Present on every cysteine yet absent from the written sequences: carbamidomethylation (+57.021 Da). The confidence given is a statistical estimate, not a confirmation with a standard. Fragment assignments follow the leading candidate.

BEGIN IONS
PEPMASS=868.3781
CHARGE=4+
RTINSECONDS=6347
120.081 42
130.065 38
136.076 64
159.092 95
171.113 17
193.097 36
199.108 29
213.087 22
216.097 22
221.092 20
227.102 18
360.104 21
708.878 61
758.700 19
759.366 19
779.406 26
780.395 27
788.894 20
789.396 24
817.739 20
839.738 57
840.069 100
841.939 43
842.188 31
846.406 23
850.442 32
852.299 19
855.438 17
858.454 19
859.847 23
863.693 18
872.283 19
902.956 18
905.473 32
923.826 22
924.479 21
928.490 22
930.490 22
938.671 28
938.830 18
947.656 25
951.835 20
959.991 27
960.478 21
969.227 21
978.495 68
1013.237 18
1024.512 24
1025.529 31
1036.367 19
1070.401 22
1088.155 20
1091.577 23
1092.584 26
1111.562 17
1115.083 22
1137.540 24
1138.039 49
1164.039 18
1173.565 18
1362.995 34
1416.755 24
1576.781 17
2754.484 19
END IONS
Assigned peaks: [(159.092, "imm(W)"), (978.495, "y(8)"), (136.076, "imm(Y)"), (708.878, "y(12)++"), (1138.039, "y(19)++ isotope"), (120.081, "imm(F)"), (193.097, "a(2)"), (850.442, "y(7)"), (779.406, "y(6)"), (1092.584, "y(9) isotope"), (789.396, "y(13)++ isotope"), (1416.755, "y(12)"), (1137.540, "y(19)++"), (846.406, "y(14)++"), (1091.577, "y(9)"), (360.104, "int(DED)"), (788.894, "y(13)++"), (221.092, "b(2)"), (758.700, "y(19)+++"), (902.956, "y(15)++"), (1576.781, "y(13)")]
Possible peptides:
- GYSDEDNTWEPEENLDCPDLIQAFEEARK (prob. 90%)
Molecular formula: C148H216N38O57S
Precursor error: -1.7 ppm
Share of listed intensity explained: 40%
Cleavages seen: 10 of 28
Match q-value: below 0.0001
Measured neutral mass: 3469.483 Da
Order not fixed by the main ion series: G1-Y2, S3-E10, P11-N14, P18-L20, F24-K29

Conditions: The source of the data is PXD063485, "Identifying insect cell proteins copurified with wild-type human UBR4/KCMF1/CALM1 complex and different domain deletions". The specimen is from Trichoplusia ni. Conditions of this sample: strain: High Five cells; material: purified recombinant human UBR4/KCMF1/CALM1 complex with copurified insect proteins; extract: HisTrap affinity and size-exclusion purification. Proteins were proteolysed with trypsin. Fragment spectra were generated by HCD and measured on Orbitrap Exploris 480.